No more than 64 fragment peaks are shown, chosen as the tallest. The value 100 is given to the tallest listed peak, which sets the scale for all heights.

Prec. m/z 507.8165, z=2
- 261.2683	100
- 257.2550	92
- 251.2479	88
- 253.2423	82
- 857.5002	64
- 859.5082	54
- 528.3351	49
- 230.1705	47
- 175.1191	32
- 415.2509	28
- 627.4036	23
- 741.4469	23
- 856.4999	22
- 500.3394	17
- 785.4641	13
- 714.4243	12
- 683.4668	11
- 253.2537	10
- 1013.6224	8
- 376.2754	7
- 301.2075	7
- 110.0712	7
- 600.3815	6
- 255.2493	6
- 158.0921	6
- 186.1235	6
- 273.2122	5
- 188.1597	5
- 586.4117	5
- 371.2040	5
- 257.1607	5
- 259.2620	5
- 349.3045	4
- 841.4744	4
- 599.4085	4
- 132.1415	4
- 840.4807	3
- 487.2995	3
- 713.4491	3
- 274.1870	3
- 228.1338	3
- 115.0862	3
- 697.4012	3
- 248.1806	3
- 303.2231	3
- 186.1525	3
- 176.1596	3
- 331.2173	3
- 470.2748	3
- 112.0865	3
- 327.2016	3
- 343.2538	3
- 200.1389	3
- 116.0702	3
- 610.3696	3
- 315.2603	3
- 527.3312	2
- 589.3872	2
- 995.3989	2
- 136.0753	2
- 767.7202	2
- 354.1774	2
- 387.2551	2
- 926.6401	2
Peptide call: [+229.1629]-ANLVNVR - 99%
PTMs: a TMT 6/10/11-plex tag on the N-terminus
Formula: C41[13C]4H80N13[15N]O12
Mass error: -0.0 ppm
Bonds covered: 6 of 6
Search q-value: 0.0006
Measured neutral mass: 1013.618 Da
Order taken from the database: none
Peak annotations:
528.3351  b3
230.1705  whole tag
175.1191  y1
415.2509  b2
627.4036  b4
741.4469  b5
500.3394  a3
714.4243  y6
301.2075  b1
600.3815  y5
158.0921  y1-NH3
273.2122  a1
371.2040  y3-NH3
257.1607  y2-NH3
599.4085  a4
487.2995  y4
713.4491  a5
274.1870  y2
697.4012  y6-NH3
470.2748  y4-NH3
112.0865  imm R-NH3
327.2016  NLV internal
387.2551  a2

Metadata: Sampled organism(s): Mytilus galloprovincialis. Proteolysis was carried out with trypsin. The instrument used was LTQ Orbitrap Elite.